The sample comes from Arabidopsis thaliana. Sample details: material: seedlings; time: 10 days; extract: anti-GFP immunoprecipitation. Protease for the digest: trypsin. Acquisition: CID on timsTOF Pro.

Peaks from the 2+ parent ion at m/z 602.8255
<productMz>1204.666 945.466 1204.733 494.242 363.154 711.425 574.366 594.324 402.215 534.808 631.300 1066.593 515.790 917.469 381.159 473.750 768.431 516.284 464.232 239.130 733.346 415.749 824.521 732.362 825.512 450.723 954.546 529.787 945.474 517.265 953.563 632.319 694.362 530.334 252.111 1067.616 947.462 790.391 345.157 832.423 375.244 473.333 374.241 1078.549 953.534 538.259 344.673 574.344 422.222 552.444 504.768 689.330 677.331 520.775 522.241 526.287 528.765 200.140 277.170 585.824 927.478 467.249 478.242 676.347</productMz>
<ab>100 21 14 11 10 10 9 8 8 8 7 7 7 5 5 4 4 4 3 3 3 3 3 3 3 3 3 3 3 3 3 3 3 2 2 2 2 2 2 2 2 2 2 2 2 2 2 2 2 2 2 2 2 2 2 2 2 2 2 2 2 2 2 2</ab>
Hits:
1) HNEIHTVNIK, probability 0.99
Calculated mass: 1203.6360 Da
Precursor error: +0.4 ppm
Identified fragments: 945.466 [b8] | 494.242 [b4] | 711.425 [y6] | 574.366 [y5] | 594.324 [precursor-17^2+] | 631.300 [b5] | 917.469 [a8] | 381.159 [b3] | 464.232 [b8-18^2+] | 824.521 [y7] | 732.362 [b6] | 529.787 [b9^2+] | 252.111 [b2] | 1067.616 [y9] | 374.241 [y3] | 953.534 [y8] | 520.775 [b9-18^2+]